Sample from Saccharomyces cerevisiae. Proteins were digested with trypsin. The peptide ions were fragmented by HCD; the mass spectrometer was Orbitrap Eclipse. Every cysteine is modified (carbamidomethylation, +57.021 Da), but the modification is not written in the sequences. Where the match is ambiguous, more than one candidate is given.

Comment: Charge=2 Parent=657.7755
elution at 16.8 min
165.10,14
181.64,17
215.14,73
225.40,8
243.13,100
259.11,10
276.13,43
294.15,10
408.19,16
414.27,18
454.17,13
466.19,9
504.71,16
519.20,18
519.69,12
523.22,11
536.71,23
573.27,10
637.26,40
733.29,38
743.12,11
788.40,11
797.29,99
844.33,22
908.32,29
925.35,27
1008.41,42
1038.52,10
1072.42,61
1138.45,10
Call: LEFQCNDNM(ox)K - very strong
Mods: oxidation on M9
Molecular formula: C53H83N15O20S2
Calculated mass: 1313.5380 Da
Explained intensity: 79%
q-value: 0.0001
Organism: Saccharomyces cerevisiae
Measured neutral mass: 1313.536 Da
Order not fixed by the main ion series: L1-E2, M9-K10
Peak identities: 215.14: a2; 243.13: b2; 276.13: internal FQ; 294.15: y2; 408.19: y3; 454.17: y7-H2O 2+; 504.71: y8-CH4SO 2+; 523.22: y4; 536.71: y8 2+; 573.27: y5-CH4SO; 637.26: y5; 733.29: y6-CH4SO; 797.29: y6; 908.32: y7-NH3; 925.35: y7; 1008.41: y8-CH4SO; 1072.42: y8